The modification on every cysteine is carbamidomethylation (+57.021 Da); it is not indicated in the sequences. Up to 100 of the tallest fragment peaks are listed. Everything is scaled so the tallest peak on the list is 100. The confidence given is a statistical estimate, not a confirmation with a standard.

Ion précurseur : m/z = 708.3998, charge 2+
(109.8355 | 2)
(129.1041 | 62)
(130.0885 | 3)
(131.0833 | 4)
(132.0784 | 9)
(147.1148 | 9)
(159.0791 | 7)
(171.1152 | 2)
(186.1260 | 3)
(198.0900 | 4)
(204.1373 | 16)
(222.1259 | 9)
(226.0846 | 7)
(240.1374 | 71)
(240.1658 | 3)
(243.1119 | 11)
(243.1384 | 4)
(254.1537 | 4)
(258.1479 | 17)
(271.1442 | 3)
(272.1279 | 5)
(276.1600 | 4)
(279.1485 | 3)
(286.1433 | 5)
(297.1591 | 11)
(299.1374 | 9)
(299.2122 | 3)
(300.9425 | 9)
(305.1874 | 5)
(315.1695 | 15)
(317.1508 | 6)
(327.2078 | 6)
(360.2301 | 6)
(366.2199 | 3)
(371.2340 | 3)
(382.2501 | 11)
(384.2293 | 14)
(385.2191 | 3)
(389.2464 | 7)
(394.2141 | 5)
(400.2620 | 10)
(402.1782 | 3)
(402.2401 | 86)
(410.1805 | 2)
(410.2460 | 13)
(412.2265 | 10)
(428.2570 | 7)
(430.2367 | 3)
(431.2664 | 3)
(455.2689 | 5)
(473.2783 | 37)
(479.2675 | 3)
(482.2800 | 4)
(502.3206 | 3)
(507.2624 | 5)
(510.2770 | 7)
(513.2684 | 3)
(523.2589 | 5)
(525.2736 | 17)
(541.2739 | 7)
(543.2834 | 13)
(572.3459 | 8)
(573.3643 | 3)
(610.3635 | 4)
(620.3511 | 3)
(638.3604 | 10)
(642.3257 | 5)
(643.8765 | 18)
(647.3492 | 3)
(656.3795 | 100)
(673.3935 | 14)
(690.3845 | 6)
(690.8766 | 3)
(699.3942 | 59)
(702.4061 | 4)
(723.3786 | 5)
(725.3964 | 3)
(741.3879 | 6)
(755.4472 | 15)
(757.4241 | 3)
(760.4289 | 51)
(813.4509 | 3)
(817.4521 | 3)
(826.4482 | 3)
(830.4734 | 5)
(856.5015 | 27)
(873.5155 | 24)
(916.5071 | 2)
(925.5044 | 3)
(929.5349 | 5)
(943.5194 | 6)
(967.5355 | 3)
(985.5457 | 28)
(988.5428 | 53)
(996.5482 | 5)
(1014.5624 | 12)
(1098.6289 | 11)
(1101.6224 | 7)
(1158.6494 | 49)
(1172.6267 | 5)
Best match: EKGIDISTVAPTGK [99%]
Mass error: +12.9 ppm | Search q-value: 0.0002 | From protein: Dihydrolipoamide acetyltransferase component of pyruvate dehydrogenase complex (RAK27_16750, A0AAW9K7Y3) | Taxon: Carnobacterium maltaromaticum | Residues the ladder does not order: none
Fragment annotation:
mz,ion
402.24,y4
240.14,b2-H2O
129.10,y1-H2O
699.39,prec-H2O++
988.54,y10
760.43,y8
1158.65,y12
473.28,y5
873.52,y9
643.88,y13++
258.15,b2
525.27,b5-H2O
204.14,y2
315.17,b3
673.39,y7
384.23,y4-H2O
410.25,b4-H2O
543.28,b5
1014.56,b10
297.16,b3-H2O
400.26,a4
638.36,b6-H2O
147.11,y1
572.35,y6
1101.62,y11
428.26,b4
943.52,b9
305.19,y3
455.27,y5-H2O
286.14,int(GID)
996.55,b10-H2O
186.13,y2-H2O
925.50,b9-H2O
299.21,int(KGI)
826.45,b8-H2O
130.09,y1-NH3
725.40,b7-H2O
171.12,int(GI)
Likely co-fragmented peptide: GTGTLETVPGAAGGVK, charge 2, m/z 707.89; its peaks: b2 159.08, b4 317.15, y4 360.23, b5 430.24, y5 431.27, y8 656.38, y9 755.45, y10 856.50, y11 985.55, y12 1098.63

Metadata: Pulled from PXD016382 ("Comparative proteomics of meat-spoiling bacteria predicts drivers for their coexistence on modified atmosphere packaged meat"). Conditions of this sample: material: bacterial cells; medium: meat simulation medium; time: exponential growth phase. Digestion enzyme: trypsin. MS instrument: Q Exactive HF-X | fragmentation: HCD.